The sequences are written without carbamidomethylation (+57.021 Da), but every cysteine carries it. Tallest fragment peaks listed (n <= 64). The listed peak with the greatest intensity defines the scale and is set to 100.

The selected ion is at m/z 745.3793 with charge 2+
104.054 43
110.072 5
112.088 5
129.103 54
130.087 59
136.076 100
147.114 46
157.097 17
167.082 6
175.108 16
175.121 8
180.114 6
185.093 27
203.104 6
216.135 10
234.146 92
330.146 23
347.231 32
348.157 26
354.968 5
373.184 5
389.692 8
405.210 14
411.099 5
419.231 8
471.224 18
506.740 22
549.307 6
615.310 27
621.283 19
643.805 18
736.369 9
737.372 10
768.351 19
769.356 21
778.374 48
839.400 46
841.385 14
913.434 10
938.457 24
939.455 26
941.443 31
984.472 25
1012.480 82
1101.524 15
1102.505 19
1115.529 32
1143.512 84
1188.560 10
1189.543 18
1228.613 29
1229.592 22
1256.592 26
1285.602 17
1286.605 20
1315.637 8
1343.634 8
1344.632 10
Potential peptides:
  RSEIEYYAMLSK - near certain, 99%
Modifications: none
Elemental formula: C66H104N16O21S
Monoisotopic mass: 1488.7283 Da
Mass error: +10.6 ppm
Share of listed intensity explained: 65%
Bonds covered: 8 of 11
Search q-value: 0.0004
Protein's organism: Dictyostelium discoideum
Observed mass: 1488.744 Da
Annotated peaks: 104.054: immonium M, 112.088: immonium R-NH3, 129.103: y(1)-H2O, 130.087: y(1)-NH3, 136.076: immonium Y, 147.114: y(1), 216.135: y(2)-H2O, 234.146: y(2), 347.231: y(3), 373.184: b(3), 389.692: b(6)++, 471.224: b(7)++, 506.740: b(8)++, 549.307: y(5), 615.310: b(5), 736.369: parent-H2O++, 778.374: b(6), 941.443: b(7), 1012.480: b(8), 1115.529: a(9), 1143.512: b(9), 1228.613: a(10), 1229.592: y(10)-NH3, 1256.592: b(10), 1315.637: y(11)-H2O, 1343.634: b(11), 1344.632: b(11) isotope

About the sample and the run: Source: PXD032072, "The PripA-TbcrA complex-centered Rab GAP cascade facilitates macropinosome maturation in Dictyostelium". Taxonomy: Dictyostelium discoideum. enzyme=trypsin. MS/MS on Q Exactive, fragmentation by HCD.